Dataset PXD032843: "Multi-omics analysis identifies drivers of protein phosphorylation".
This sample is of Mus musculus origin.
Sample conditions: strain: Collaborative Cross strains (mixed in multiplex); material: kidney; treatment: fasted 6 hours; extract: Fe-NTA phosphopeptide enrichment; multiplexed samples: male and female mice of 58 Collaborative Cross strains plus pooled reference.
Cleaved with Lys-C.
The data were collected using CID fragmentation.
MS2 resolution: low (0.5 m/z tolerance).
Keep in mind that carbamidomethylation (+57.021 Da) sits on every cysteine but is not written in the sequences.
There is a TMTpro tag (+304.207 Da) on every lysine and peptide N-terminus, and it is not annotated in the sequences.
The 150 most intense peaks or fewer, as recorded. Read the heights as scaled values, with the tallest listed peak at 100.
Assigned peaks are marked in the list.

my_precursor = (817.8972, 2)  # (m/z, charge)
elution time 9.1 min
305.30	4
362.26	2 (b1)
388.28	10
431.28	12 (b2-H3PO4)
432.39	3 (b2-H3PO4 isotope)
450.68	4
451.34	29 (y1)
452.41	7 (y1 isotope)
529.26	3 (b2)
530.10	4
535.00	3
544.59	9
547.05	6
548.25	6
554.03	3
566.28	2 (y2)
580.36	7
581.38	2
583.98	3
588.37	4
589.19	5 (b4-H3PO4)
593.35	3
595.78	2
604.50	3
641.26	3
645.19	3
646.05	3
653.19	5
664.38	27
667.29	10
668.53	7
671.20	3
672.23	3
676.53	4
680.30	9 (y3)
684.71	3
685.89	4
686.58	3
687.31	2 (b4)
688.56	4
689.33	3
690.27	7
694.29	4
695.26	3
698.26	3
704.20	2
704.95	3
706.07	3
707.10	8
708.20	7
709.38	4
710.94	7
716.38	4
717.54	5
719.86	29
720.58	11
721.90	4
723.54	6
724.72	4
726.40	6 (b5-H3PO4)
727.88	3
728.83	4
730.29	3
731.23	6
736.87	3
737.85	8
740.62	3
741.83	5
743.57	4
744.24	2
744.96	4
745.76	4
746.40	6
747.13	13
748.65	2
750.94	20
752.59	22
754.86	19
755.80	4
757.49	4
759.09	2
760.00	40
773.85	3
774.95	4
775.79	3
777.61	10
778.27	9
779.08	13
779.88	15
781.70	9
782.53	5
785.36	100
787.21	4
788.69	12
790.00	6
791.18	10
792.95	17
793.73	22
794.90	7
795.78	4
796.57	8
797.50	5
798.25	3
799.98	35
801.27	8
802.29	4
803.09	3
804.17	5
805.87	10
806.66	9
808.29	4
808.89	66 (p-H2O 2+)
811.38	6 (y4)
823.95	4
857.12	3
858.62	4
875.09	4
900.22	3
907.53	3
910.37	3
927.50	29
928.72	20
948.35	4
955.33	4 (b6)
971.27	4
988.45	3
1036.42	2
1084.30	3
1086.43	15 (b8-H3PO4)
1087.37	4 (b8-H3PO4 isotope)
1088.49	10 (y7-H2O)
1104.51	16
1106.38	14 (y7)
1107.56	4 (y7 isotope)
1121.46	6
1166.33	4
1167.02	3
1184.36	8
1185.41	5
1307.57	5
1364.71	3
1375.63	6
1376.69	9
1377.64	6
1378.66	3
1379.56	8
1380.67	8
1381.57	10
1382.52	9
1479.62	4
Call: GS[Phospho]GTHMNDK
Probability correct: 75%
Competing matches: GSGT[Phospho]HMNDK 20%
The fragments leave the site open.
Taxon: Mus musculus | Observed mass: 1633.780 Da